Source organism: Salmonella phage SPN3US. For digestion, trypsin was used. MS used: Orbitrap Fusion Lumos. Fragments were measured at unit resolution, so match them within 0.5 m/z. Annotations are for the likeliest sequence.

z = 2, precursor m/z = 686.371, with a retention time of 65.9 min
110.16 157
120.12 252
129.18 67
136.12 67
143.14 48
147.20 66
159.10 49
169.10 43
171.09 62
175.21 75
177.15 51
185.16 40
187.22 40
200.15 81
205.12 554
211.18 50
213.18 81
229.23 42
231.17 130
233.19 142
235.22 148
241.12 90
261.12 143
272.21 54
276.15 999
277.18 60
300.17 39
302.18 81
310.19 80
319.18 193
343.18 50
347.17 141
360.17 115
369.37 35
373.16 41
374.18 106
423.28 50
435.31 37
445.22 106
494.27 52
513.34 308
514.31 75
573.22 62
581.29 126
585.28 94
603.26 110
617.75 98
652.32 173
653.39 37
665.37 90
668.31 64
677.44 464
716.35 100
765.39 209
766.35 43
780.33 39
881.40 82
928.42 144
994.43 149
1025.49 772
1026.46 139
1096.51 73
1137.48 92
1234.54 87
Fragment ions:
y1: 147.20
y2: 310.19
y3: 423.28
y4: 494.27
y5: 581.29
y6: 652.32
y7: 765.39
y8: 928.42
y9: 1025.49
y9(2+): 513.34
y10: 1096.51
b2: 205.12
b3: 276.15
b4: 347.17
y1-H2O: 129.18
y7-H2O(2+): 374.18
a2: 177.15
a4: 319.18
precursor-H2O(2+): 677.44
immonium Y: 136.12
y6 13C: 653.39
y7 13C: 766.35
y9 13C: 1026.46
Leading candidate: FGAAPYLASALYK
Confidence: secure, 99%
Mods: none
Molecular formula: C67H98N14O17
Share of listed intensity explained: 59%
Bonds covered: 11 of 12
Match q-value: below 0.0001
Taxon: Salmonella phage
Precursor neutral mass: 1370.727 Da
Residues the ladder does not order: F1-G2